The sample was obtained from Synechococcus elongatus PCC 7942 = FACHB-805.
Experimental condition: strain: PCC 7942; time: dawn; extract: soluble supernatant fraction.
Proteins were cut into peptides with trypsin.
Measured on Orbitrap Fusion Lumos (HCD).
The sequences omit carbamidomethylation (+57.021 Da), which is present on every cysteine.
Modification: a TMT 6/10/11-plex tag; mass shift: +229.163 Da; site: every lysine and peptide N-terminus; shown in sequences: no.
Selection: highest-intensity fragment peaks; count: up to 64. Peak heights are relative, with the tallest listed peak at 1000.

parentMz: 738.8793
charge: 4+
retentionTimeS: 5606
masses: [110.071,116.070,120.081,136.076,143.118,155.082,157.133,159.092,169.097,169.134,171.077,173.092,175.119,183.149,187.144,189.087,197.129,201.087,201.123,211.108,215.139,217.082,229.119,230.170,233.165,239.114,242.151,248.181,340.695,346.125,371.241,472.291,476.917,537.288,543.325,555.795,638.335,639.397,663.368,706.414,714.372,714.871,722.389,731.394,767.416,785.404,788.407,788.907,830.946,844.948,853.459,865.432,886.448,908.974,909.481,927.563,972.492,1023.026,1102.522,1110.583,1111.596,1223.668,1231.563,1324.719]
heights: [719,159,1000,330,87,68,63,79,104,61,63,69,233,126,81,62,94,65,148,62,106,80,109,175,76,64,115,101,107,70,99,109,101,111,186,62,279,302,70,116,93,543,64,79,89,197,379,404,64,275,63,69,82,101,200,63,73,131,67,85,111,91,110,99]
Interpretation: SGYTFTSEEFIHTITELSHATPVR
Estimated confidence: very high, 99%
PTMs: only the fixed ones
Explained intensity: 59%
Backbone bonds with an ion: 17 of 23
Observed mass: 2951.488 Da
Stretches of unproven order: S1-Y3, S7-E8, F10-I11, E16-L17, P22-V23
Peak labels:
| m/z | ion |
|---|---|
| 175.119 | y1+ |
| 371.241 | y3+ |
| 472.291 | y4+ |
| 543.325 | y5+ |
| 340.695 | y6++ |
| 767.416 | y7+ |
| 1110.583 | y10+ |
| 555.795 | y10++ |
| 1223.668 | y11+ |
| 1324.719 | y12+ |
| 731.394 | y13++ |
| 537.288 | b3+ |
| 638.335 | b4+ |
| 785.404 | b5+ |
| 886.448 | b6+ |
| 1102.522 | b8+ |
| 1231.563 | b9+ |
| 865.432 | b13++ |
| 972.492 | b15++ |
| 663.368 | y6-NH3+ |
| 722.389 | y13-H2O++ |
| 155.082 | internal AT-H2O |
| 169.134 | internal PV-CO |
| 171.077 | internal TS-H2O |
| 173.092 | internal AT |
| 187.144 | internal TI-CO |
| 189.087 | internal TS |
| 197.129 | internal PV |
| 201.123 | internal LS |
| 215.139 | internal TI |
| 217.082 | internal SE |
| 239.114 | internal HT |
| 346.125 | internal SEE |
| 110.071 | imm H |
| 120.081 | imm F |
| 136.076 | imm Y |
| 230.170 | intact tag |
| 1111.596 | y10+ 13C |